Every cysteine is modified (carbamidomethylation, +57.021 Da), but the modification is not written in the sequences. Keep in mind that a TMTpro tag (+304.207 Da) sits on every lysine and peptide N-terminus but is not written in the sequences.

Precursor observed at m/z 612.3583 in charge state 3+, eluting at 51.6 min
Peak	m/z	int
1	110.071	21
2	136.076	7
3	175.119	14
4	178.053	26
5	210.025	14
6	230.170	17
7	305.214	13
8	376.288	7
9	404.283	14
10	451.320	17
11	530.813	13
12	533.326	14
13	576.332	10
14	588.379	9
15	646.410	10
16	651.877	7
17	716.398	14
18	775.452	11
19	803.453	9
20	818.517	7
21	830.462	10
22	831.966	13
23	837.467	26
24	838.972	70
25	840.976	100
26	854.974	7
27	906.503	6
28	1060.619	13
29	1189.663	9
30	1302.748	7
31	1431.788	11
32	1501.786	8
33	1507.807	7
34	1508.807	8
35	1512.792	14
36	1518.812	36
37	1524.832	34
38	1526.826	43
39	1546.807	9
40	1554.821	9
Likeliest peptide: VELEGGQGPGKR, near certain, 99%
Mods: only the fixed ones
Intensity explained: 24%
Bonds covered: 6 of 11
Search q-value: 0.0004
Protein: Integrin alpha-7 (Itga7, Q61738)
Residues: 925-936
Taxon: Mus musculus
Stretches of unproven order: G5-Q7, G8-K11
Ions assigned:
- y1, 175.12
- whole tag, 305.21
- a1, 376.29
- b1, 404.28
- y8^2, 530.81
- b2, 533.33
- b3, 646.41
- y10^2, 651.88
- y11^2, 716.40
- b4, 775.45
- y5, 818.52
- y8, 1060.62
- y9, 1189.66
- y10, 1302.75
- y11, 1431.79

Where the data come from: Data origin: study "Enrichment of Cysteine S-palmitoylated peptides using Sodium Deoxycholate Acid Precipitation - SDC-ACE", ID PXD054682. The study covers Acyrthosiphon pisum and Mus musculus. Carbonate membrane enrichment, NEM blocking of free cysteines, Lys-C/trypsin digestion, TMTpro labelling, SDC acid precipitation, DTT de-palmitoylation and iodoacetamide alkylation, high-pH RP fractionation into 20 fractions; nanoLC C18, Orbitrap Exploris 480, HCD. Recorded for this sample: material: tissue membrane protein fraction (pooled TMT mix of six tissues); tmt channels: kidney, heart, brain, liver, brown adipose tissue, white adipose tissue (2 replicates each), tissue mixture; extract: SDC-ACE enriched de-palmitoylated peptides; method: TMTpro labelling, high pH RP fractionation, Orbitrap Exploris 480, HCD; fraction: high pH fraction 04. Proteolysis: trypsin. Peptides were fragmented with HCD.